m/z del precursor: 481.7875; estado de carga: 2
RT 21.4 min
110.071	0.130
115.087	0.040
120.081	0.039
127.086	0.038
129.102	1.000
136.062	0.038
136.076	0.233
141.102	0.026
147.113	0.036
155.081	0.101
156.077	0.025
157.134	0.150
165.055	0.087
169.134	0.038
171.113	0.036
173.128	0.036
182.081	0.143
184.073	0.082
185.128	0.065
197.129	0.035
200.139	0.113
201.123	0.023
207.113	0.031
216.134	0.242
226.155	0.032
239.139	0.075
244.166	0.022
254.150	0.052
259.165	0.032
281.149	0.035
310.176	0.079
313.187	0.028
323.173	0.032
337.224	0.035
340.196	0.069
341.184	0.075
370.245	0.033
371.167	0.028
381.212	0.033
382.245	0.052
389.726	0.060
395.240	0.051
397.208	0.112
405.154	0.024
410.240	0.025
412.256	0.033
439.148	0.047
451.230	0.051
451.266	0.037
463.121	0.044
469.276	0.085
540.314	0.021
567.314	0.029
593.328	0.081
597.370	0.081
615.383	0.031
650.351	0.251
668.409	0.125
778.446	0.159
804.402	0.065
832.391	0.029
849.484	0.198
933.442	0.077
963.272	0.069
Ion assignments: 182.081 y1, 310.176 y2, 397.208 y3, 593.328 y5, 650.351 y6, 778.446 y7, 389.726 y7²⁺, 849.484 y8, 185.128 b2, 370.245 b4, 381.212 y7-NH3²⁺, 382.245 b8-H2O²⁺, 157.134 a2, 254.150 internal GPV, 341.184 internal GPVS, 412.256 internal PVSK, 136.076 immonium Y
Suggested sequence: IAKGPVSKY
P(correct): 99%
Modified residues: none
Chemical formula: C45H75N11O12
Bond coverage: 7 of 8
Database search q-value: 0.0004
Protein match: Cathepsin D (CTSD, P07339)

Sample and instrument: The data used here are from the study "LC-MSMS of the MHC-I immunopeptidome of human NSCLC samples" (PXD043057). Sampled organism(s): Homo sapiens. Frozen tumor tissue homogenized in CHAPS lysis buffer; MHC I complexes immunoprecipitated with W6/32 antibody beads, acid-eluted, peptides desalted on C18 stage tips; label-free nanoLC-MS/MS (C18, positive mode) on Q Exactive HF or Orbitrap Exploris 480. Conditions of this sample: material: lung tumor tissue; clinical group: non-small cell lung carcinoma; extract: MHC class I immunoprecipitation (W6/32), eluted peptides. The peptides went into the measurement without being digested by a protease.